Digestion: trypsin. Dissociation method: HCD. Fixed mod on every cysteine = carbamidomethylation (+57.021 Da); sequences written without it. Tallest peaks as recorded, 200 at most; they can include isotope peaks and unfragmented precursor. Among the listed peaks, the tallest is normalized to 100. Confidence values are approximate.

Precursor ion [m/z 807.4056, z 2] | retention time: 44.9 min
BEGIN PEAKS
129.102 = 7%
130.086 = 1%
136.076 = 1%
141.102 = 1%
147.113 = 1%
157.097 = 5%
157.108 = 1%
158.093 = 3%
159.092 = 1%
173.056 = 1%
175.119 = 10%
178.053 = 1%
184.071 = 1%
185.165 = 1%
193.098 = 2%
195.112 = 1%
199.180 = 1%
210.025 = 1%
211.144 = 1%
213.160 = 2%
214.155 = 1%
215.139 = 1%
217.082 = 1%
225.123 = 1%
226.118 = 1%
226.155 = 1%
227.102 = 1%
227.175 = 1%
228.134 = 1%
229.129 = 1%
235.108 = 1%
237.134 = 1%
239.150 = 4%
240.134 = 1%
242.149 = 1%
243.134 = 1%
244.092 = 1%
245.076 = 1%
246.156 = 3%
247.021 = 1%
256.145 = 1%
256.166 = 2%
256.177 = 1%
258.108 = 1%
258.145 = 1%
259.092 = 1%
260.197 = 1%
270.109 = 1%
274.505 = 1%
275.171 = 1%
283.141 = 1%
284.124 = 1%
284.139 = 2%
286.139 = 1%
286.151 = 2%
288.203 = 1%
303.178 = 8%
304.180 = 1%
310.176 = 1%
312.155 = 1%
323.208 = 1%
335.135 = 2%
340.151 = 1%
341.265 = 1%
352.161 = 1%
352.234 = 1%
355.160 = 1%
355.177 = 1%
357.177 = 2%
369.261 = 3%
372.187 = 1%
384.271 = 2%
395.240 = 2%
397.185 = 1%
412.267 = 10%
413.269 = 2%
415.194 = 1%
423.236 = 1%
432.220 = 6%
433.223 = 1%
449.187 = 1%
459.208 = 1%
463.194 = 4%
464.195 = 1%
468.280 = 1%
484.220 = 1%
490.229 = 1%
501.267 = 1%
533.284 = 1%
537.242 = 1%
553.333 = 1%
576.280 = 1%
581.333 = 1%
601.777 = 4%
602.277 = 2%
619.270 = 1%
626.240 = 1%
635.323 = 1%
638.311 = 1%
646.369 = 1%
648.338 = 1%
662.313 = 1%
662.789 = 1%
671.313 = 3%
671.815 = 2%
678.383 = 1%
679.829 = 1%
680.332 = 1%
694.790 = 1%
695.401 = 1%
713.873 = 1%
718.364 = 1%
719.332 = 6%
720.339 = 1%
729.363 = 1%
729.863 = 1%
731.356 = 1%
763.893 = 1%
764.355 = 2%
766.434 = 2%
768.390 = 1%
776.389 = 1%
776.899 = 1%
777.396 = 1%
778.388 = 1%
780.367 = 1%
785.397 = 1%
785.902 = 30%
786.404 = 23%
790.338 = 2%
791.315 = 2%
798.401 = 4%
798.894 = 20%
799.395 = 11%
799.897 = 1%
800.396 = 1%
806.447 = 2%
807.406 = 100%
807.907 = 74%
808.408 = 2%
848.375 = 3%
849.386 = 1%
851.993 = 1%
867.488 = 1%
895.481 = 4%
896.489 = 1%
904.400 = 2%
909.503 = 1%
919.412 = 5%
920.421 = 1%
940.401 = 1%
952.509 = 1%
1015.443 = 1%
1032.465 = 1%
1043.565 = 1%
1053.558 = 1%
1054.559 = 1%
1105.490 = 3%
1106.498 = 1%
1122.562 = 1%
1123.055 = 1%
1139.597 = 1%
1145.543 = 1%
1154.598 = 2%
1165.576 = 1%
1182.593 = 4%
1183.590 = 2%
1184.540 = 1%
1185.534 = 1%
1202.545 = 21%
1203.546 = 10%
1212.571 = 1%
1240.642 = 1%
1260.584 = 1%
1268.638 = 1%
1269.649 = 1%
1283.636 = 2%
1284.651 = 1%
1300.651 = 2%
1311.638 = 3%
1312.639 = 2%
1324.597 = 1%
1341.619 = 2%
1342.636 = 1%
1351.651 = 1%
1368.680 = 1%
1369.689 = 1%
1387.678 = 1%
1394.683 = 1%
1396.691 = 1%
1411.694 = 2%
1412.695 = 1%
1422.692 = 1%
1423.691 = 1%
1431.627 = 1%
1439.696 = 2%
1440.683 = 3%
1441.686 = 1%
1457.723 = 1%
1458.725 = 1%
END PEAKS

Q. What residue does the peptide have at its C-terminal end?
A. R, arginine.

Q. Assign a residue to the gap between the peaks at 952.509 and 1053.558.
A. The residue matching the gap of 101.049 is threonine (T), residue mass 101.048.

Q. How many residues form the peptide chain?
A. It contains 14 residues.

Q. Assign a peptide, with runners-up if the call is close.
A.
1. [Carbamyl]-IVRPWAEGTEEGAR: 0.99

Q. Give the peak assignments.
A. 129.102 [a(1)]; 157.097 [b(1)]; 157.108 [y(1)-H2O]; 158.093 [y(1)-NH3]; 159.092 [Imm-W]; 175.119 [y(1)]; 229.129 [y(2)-NH3]; 246.156 [y(2)]; 256.145 [int PW-CO]; 256.166 [b(2)]; 256.177 [int VR]; 258.108 [int AEG]; 259.092 [int EE]; 284.139 [int PW]; 286.151 [y(3)-NH3]; 303.178 [y(3)]; 304.180 [y(3) isotope]; 355.177 [int PWA]; 384.271 [a(3)]; 395.240 [b(3)-NH3]; 412.267 [b(3)]; 413.269 [b(3) isotope]; 415.194 [y(4)-NH3]; 432.220 [y(4)]; 433.223 [y(4) isotope]; 484.220 [int PWAE]; 601.777 [y(11)^2+]; 602.277 [y(11)^2+ isotope]; 662.313 [y(6)]; 671.313 [y(12)-NH3^2+]; 671.815 [y(12)-NH3^2+ isotope]; 679.829 [y(12)^2+]; 680.332 [y(12)^2+ isotope]; 695.401 [b(5)]; 719.332 [y(7)]; 720.339 [y(7) isotope]; 729.363 [y(13)^2+]; 729.863 [y(13)^2+ isotope]; 766.434 [b(6)]; 798.401 [precursor-H2O^2+]; 798.894 [precursor-NH3^2+]; 799.395 [precursor-NH3^2+ isotope]; 799.897 [precursor-NH3^2+ 2nd isotope]; 800.396 [precursor-NH3^2+ 3rd isotope]; 807.406 [precursor^2+]; 807.907 [precursor^2+ isotope]; 808.408 [precursor^2+ 2nd isotope]; 848.375 [y(8)]; 849.386 [y(8) isotope]; 867.488 [a(7)]; 895.481 [b(7)]; 896.489 [b(7) isotope]; 919.412 [y(9)]; 920.421 [y(9) isotope]; 952.509 [b(8)]; 1053.558 [b(9)]; 1054.559 [b(9) isotope]; 1105.490 [y(10)]; 1106.498 [y(10) isotope]; 1154.598 [a(10)]; 1182.593 [b(10)]; 1183.590 [b(10) isotope]; 1184.540 [y(11)-H2O]; 1185.534 [y(11)-H2O isotope]; 1202.545 [y(11)]; 1203.546 [y(11) isotope]; 1283.636 [a(11)]; 1311.638 [b(11)]; 1312.639 [b(11) isotope]; 1341.619 [y(12)-NH3]; 1411.694 [a(13)]; 1412.695 [a(13) isotope]; 1439.696 [b(13)]; 1440.683 [y(13)-NH3]; 1441.686 [y(13)-NH3 isotope]; 1457.723 [y(13)]; 1458.725 [y(13) isotope]

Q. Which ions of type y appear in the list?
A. y1, y2, y3, y4, y6, y7, y8, y9, y10, y11, y12 and y13.

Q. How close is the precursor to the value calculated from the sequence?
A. Computed m/z 807.4052, giving +0.5 ppm error.

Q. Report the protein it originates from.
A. Protein OS-9 (OS9, Q13438), residues 595 to 608.